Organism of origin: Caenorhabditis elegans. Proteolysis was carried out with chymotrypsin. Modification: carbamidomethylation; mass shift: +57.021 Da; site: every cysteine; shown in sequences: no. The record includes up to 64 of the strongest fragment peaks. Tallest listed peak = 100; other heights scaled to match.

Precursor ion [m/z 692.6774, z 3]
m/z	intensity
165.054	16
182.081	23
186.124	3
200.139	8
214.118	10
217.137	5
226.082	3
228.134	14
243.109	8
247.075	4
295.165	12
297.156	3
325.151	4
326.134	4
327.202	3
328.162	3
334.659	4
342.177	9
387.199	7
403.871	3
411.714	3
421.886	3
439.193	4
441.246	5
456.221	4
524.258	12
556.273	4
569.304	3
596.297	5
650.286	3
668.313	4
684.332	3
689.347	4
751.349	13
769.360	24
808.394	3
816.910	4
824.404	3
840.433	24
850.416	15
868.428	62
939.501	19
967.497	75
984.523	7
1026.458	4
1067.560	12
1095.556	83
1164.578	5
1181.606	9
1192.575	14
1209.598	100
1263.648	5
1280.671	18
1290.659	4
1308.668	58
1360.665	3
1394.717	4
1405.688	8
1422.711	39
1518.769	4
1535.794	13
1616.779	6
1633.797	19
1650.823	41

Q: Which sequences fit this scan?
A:
1. RTEHGSTVVQNVNIDMIY: 99%

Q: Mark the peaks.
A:
y1: 182.081
internal NV-CO: 186.124
internal VQ-CO: 200.139
internal NV: 214.118
internal VQ: 228.134
internal QN: 243.109
internal DM: 247.075
y2: 295.165
internal VVQ: 327.202
internal NVN: 328.162
b6++: 334.659
internal VQN: 342.177
b3: 387.199
internal VVQN: 441.246
internal QNVN: 456.221
b4: 524.258
b11-H2O++: 596.297
b6: 668.313
b7-H2O: 751.349
b7: 769.360
b15-H2O++: 816.910
a8: 840.433
b8-H2O: 850.416
b8: 868.428
a9: 939.501
b9: 967.497
a10: 1067.560
b10: 1095.556
a11: 1181.606
b11-NH3: 1192.575
b11: 1209.598
a12: 1280.671
b12-H2O: 1290.659
b12: 1308.668
a13: 1394.717
b13-NH3: 1405.688
b13: 1422.711
b14-NH3: 1518.769
b14: 1535.794
b15-NH3: 1633.797
b15: 1650.823

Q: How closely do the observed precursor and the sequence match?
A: The mass error is -0.1 ppm, as the calculated m/z is 692.6775.

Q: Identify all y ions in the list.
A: y1 and y2.